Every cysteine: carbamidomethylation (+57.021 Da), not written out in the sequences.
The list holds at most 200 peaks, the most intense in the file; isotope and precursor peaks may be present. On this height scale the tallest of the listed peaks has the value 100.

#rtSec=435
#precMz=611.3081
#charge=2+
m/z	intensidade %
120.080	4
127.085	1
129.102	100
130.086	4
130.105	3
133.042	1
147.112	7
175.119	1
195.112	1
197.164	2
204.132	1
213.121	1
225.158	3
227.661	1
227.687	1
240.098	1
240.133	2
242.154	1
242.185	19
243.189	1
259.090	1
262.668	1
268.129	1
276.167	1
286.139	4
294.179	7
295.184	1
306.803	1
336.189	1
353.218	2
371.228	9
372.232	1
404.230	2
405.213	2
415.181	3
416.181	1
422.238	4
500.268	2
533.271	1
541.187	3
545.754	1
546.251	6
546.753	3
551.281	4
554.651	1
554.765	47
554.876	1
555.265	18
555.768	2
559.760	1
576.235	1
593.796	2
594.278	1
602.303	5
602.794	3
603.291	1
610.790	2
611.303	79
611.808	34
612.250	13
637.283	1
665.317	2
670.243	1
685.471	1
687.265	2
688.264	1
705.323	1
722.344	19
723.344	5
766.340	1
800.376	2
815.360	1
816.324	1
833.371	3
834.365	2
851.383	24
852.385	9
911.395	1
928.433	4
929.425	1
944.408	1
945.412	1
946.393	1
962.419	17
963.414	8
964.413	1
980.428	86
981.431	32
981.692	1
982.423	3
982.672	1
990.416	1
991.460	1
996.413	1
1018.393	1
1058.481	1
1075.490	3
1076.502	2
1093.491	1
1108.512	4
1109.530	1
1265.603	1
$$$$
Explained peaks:
mz,ion
120.080,immonium F
129.102,y1-H2O
130.086,y1-NH3
130.105,y1-H2O M+1
147.112,y1
225.158,b2-NH3
242.185,b2
243.189,b2 M+1
259.090,internal EE
294.179,y2
295.184,y2 M+1
353.218,b3-H2O
371.228,b3
372.232,b3 M+1
404.230,y3-H2O
405.213,y3-NH3
422.238,y3
500.268,b4
533.271,y4-H2O
545.754,y9-H2O++
546.251,y9-NH3++
546.753,y9-NH3++ M+1
551.281,y4
554.765,y9++
555.265,y9++ M+1
555.768,y9++ M+2
602.303,precursor-H2O++
602.794,precursor-NH3++
603.291,precursor-NH3++ M+1
611.303,precursor++
611.808,precursor++ M+1
665.317,y5
705.323,y6-NH3
722.344,y6
723.344,y6 M+1
800.376,b7
833.371,y7-H2O
851.383,y7
852.385,y7 M+1
928.433,b8
962.419,y8-H2O
980.428,y8
981.431,y8 M+1
1058.481,b9-NH3
1108.512,y9
Peptide candidates: {"LKEEGNEQFK": "99%"}
Mods: none
Molecular formula: C53H84N14O19
Calculated monoisotopic mass: 1220.6037 Da
Mass error: -1.7 ppm
Explained intensity: 86%
Bonds covered: 9 of 9
Protein match: Tetratricopeptide repeat protein 1 (TTC1, Q99614)
Location: 119-128
Neutral mass: 1220.602 Da
Stretches of unproven order: none

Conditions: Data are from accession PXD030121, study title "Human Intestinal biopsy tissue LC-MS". Sample species: Homo sapiens. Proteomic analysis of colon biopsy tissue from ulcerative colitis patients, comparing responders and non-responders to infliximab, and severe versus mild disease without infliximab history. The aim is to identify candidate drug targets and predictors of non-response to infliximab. The sample: material: colon biopsy tissue; clinical group: severe ulcerative colitis; treatment: none (no infliximab history). Proteins were subjected to digestion with trypsin. Instrument and fragmentation method: Orbitrap Exploris 480, HCD.